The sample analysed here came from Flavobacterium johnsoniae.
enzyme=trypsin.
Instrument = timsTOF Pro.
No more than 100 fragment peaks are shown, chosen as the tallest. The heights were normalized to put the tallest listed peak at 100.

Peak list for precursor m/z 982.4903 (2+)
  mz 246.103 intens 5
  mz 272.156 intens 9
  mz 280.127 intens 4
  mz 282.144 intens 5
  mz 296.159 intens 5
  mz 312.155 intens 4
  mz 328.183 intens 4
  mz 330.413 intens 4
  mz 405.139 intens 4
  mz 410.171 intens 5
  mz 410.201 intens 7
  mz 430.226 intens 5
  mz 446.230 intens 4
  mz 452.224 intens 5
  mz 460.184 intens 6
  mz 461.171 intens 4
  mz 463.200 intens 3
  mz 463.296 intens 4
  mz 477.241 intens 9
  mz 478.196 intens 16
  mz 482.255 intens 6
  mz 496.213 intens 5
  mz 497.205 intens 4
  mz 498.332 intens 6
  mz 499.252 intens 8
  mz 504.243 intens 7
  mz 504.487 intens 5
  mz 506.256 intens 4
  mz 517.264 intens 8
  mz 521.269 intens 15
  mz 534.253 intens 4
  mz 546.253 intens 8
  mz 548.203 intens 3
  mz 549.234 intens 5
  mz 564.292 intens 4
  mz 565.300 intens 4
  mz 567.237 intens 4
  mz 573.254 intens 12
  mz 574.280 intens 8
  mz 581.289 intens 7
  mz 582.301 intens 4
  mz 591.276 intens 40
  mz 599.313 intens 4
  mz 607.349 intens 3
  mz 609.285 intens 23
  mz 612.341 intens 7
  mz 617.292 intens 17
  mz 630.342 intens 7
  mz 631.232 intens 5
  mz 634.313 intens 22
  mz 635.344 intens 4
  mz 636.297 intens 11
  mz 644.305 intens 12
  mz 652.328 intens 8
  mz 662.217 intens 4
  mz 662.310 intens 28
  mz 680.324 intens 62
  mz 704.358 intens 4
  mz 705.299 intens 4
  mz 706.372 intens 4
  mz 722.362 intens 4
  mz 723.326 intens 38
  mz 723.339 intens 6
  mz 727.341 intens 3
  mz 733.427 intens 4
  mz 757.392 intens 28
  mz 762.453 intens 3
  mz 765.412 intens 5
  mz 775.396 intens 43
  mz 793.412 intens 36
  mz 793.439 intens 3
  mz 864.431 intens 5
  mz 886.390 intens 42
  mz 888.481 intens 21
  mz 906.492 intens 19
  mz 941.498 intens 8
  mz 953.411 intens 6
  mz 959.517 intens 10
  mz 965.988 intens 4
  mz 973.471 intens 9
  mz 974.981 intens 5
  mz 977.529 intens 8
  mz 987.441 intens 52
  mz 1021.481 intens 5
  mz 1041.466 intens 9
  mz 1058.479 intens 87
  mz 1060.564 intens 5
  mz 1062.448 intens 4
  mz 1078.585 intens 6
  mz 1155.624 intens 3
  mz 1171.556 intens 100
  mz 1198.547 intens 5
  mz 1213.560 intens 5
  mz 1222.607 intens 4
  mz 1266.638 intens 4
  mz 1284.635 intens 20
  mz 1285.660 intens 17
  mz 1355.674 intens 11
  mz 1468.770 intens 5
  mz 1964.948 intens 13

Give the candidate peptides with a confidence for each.
TGSYSLAILATYSDGSTTR (prob. 99%)

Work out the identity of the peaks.
446.230: y4-18, 478.196: b5-18, 496.213: b5, 504.243: y5-17, 521.269: y5, 581.289: a6, 591.276: b6-18, 609.285: b6, 634.313: y12-17(2+), 636.297: y6, 652.328: a7, 662.310: b7-18, 680.324: b7, 723.326: y7, 765.412: a8, 775.396: b8-18, 793.412: b8, 886.390: y8, 888.481: b9-18, 906.492: b9, 959.517: b10-18, 973.471: precursor-18(2+), 977.529: b10, 987.441: y9, 1041.466: y10-17, 1058.479: y10, 1060.564: b11-18, 1078.585: b11, 1171.556: y11, 1266.638: y12-18, 1284.635: y12, 1355.674: y13, 1468.770: y14

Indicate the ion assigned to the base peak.
m/z 1171.556 is assigned as y11, that is, the last 11 residues (LATYSDGSTTR), charge 1+.

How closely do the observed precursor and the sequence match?
Theory gives m/z 982.4840; the error is then +6.4 ppm.